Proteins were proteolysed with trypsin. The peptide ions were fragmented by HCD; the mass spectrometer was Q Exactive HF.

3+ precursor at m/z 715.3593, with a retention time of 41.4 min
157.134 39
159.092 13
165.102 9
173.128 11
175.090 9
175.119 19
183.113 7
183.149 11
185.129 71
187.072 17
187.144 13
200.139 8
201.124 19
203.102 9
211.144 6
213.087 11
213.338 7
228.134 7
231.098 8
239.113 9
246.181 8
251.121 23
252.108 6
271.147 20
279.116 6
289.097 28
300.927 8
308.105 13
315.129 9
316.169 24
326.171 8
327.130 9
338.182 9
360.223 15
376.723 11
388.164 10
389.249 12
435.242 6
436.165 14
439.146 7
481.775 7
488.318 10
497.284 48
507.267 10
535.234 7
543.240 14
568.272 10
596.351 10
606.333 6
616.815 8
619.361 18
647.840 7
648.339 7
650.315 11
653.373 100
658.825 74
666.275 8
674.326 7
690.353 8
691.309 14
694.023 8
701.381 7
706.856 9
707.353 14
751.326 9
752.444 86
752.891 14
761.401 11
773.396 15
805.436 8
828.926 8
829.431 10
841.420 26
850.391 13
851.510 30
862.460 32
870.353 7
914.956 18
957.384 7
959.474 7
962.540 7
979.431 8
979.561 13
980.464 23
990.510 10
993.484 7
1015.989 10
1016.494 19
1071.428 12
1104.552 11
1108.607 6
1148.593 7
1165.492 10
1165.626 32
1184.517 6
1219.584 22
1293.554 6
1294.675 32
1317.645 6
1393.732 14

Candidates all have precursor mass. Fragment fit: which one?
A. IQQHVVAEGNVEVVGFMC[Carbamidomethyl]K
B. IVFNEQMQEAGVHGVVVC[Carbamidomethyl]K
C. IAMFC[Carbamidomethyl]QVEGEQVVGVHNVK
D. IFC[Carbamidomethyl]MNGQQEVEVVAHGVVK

Answer: C (IAMFC[Carbamidomethyl]QVEGEQVVGVHNVK). How many b and y ions does each candidate match? 3 for A, 3 for B, 26 for C and 6 for D.

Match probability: 99%
Assigned peaks:
ion	m/z
y2	246.181
y3	360.223
y4	497.284
y5	596.351
y6	653.373
y7	752.444
y7++	376.723
y8	851.510
y9	979.561
y10	1108.607
y11	1165.626
y12	1294.675
y12++	647.840
y13	1393.732
y14++	761.401
y15++	841.420
y16++	914.956
y17++	980.464
y18++	1015.989
b2	185.129
b3	316.169
b6	751.326
b7	850.391
b8	979.431
b10	1165.492
b11	1293.554
y9-NH3	962.540
y9-NH3++	481.775
y11-NH3	1148.593
y14-NH3++	752.891
a2	157.134
internal EG	187.072
internal QV-CO	200.139
internal QV	228.134
internal MF-CO	251.121
internal HN	252.108
internal MF	279.116
internal C[Carbamidomethyl]Q	289.097
internal FC[Carbamidomethyl]	308.105
internal GEQ	315.129
internal C[Carbamidomethyl]QV	388.164
internal FC[Carbamidomethyl]Q	436.165
internal MFC[Carbamidomethyl]	439.146
internal FC[Carbamidomethyl]QV	535.234
y12++ M+1	648.339
y18++ M+1	1016.494